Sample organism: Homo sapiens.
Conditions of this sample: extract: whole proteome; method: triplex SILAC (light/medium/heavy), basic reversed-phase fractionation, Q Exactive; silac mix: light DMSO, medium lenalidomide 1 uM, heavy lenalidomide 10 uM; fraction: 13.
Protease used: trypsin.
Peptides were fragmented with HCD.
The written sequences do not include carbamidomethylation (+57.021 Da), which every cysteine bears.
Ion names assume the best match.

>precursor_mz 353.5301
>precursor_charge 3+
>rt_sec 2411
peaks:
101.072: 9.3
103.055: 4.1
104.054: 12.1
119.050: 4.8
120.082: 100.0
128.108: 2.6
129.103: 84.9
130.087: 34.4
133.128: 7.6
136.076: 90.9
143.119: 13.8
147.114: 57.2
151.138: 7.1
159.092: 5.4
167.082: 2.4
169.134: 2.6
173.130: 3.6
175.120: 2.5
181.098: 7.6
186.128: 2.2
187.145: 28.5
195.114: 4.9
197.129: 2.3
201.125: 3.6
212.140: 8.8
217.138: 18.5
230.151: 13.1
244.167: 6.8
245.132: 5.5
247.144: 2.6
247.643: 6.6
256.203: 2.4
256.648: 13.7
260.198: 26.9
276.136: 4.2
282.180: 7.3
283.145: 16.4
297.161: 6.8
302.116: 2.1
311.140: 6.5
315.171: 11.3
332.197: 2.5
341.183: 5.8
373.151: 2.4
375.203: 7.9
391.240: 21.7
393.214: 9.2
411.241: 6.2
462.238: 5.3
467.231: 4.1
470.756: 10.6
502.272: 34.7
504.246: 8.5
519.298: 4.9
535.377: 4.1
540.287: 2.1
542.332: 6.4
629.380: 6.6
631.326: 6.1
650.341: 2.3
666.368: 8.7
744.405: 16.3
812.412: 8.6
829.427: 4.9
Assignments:
  147.11 y1
  260.20 y2
  391.24 y3
  519.30 y4
  666.37 y5
  829.43 y6
  230.15 b2
  393.21 b3
  540.29 b4
  129.10 y1-H2O
  130.09 y1-NH3
  502.27 y4-NH3
  812.41 y6-NH3
  470.76 y7-NH3(2+)
  212.14 b2-H2O
  375.20 b3-H2O
  217.14 int. ML-CO
  245.13 int. ML
  276.14 int. FQ
  283.15 int. YF-CO
  311.14 int. YF
  101.07 Q immonium
  104.05 M immonium
  120.08 F immonium
  136.08 Y immonium
First choice: TKYFQMLK (very high, 99%)
PTMs: none; Theoretical neutral mass: 1057.5630 Da; Error: +5.1 ppm; Protein match: Kinetochore-associated protein 1 (KNTC1, P50748); Position in protein: 2144-2151; Taxon: Homo sapiens; Neutral mass: 1057.568 Da; Order not fixed by the main ion series: T1-K2